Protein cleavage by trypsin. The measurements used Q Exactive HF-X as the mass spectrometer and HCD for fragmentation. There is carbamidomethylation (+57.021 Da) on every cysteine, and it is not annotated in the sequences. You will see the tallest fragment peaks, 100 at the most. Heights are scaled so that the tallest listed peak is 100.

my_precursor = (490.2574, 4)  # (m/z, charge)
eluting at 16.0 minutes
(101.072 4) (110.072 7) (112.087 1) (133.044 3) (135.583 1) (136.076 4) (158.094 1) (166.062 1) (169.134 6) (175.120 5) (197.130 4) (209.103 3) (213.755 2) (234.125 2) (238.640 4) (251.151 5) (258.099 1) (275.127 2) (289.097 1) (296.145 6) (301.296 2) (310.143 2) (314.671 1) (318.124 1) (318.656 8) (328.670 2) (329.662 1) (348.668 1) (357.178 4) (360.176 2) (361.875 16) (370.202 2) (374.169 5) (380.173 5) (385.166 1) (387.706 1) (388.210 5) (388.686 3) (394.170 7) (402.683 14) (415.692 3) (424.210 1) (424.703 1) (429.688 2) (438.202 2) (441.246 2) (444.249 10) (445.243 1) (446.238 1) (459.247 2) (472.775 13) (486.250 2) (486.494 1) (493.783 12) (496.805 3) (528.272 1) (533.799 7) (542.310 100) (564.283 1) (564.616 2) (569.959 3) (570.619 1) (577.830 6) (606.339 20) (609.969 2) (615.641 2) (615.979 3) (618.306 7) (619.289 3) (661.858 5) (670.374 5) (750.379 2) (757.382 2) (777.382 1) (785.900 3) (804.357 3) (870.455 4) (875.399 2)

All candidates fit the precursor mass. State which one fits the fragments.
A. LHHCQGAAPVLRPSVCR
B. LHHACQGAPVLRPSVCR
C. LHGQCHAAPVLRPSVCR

B fits best.

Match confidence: 0.99
Assigned peaks: 101.072 (immonium Q); 110.072 (immonium H); 112.087 (immonium R-NH3); 133.044 (immonium C(cam)); 158.094 (y1-NH3); 169.134 (int. PV-CO); 175.120 (y1); 197.130 (int. PV); 209.103 (y3-NH3 2+); 251.151 (b2); 275.127 (int. HH); 289.097 (int. CQ); 310.143 (b5 2+); 318.124 (y2-NH3); 361.875 (y9 3+); 370.202 (b3-H2O); 374.169 (b6 2+); 387.706 (y6 2+); 388.210 (b3); 394.170 (b7-NH3 2+); 402.683 (b7 2+); 429.688 (b8-NH3 2+); 438.202 (b8 2+); 444.249 (y7 2+); 459.247 (b4); 493.783 (y8 2+); 533.799 (y9-NH3 2+); 542.310 (y9 2+); 569.959 (y15 3+); 577.830 (y10 2+); 606.339 (y11 2+); 615.641 (y16 3+); 615.979 (y16 3+ isotope); 618.306 (y5); 661.858 (b12-H2O 2+); 670.374 (y12 2+); 750.379 (y13 2+); 757.382 (y6-NH3); 777.382 (y14-NH3 2+); 785.900 (y14 2+); 804.357 (b7); 870.455 (y7-NH3); 875.399 (b8)